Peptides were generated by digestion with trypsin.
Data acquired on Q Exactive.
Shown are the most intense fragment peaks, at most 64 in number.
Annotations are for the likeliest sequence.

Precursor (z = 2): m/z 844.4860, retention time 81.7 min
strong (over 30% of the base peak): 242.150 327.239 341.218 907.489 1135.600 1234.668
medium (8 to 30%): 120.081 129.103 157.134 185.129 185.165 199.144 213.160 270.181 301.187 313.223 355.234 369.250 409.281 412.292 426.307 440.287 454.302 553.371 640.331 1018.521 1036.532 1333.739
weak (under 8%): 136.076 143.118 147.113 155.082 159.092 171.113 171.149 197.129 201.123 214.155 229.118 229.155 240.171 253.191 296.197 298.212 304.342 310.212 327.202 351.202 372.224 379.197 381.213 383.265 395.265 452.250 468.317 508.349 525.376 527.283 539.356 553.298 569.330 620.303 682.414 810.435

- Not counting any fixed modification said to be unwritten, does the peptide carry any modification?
  None to report.

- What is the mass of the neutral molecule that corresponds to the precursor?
  1686.957 Da, where the mass equals 2 times (m/z − 1.00728).

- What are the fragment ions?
  147.113 y1 +K
381.213 y3 +SF
452.250 y4 +A
553.298 y5 +T
640.331 y6 +S
810.435 y8 +GI
907.489 y9 +P
1036.532 y10 +E
1135.600 y11 +V
1234.668 y12 +V
1333.739 y13 +V
185.129 b2 +IA
242.150 b3 +G
355.234 b4 +L
454.302 b5 +V
553.371 b6 +V
129.103 y1-H2O
1018.521 y10-H2O
157.134 a2
214.155 a3
327.239 a4
426.307 a5
525.376 a6
143.118 internal-GL-CO
155.082 internal-PG
171.113 internal-GL
171.149 internal-VV-CO
185.165 internal-LV-CO
199.144 internal-VV
201.123 internal-IS
213.160 internal-LV
229.118 internal-VE
270.181 internal-GLV
298.212 internal-VVV
341.218 internal-AGLV
369.250 internal-GLVV
527.283 internal-PGISTA
120.081 imm F

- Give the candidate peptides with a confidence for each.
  {"IAGLVVVEPGISTASFK": 0.99}

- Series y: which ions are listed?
  y1, y3, y4, y5, y6, y8, y9, y10, y11, y12 and y13.

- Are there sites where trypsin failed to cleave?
  It has none.

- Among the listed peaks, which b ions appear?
  b2, b3, b4, b5 and b6.